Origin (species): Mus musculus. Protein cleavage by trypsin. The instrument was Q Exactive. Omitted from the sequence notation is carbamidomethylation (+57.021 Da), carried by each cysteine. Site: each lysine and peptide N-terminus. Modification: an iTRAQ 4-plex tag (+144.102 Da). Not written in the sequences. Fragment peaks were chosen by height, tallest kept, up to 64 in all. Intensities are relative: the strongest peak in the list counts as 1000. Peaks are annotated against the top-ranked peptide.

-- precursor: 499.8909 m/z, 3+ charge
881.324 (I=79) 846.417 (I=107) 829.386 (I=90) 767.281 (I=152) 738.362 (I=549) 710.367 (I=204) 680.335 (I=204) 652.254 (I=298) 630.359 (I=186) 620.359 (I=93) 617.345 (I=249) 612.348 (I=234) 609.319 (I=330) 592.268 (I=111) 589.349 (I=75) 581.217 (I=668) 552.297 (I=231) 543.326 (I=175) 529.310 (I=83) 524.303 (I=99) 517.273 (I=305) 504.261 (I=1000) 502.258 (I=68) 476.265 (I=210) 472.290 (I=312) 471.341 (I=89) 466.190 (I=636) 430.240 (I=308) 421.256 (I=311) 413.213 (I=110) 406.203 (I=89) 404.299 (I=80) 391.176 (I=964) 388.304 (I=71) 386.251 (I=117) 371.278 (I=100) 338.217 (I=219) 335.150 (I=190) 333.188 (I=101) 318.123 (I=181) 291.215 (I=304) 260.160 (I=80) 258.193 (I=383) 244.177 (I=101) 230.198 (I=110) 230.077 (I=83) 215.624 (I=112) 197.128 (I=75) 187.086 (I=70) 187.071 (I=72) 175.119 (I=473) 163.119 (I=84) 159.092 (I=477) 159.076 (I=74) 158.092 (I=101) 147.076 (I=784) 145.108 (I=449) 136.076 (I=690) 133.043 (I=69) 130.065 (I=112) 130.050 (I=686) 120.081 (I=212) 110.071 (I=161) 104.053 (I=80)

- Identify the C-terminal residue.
  Arginine, R.

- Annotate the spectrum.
  175.119 -> y1 +R, 335.150 -> y2 +C, 466.190 -> y3 +M, 581.217 -> y4 +D, 652.254 -> y5 +A, 767.281 -> y6 +D, 881.324 -> y7 +N, 391.176 -> b2 +MD, 504.261 -> b3 +L, 617.345 -> b4 +L, 846.417 -> b6 +ND, 158.092 -> y1-NH3, 318.123 -> y2-NH3, 829.386 -> b6-NH3, 476.265 -> a3, 589.349 -> a4, 104.053 -> immonium M, 133.043 -> immonium C(cam), 145.108 -> tag ion

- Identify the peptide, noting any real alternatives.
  {"MDLLNDADMCR": "99%"}

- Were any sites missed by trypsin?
  No, none.

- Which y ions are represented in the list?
  y1, y2, y3, y4, y5, y6 and y7.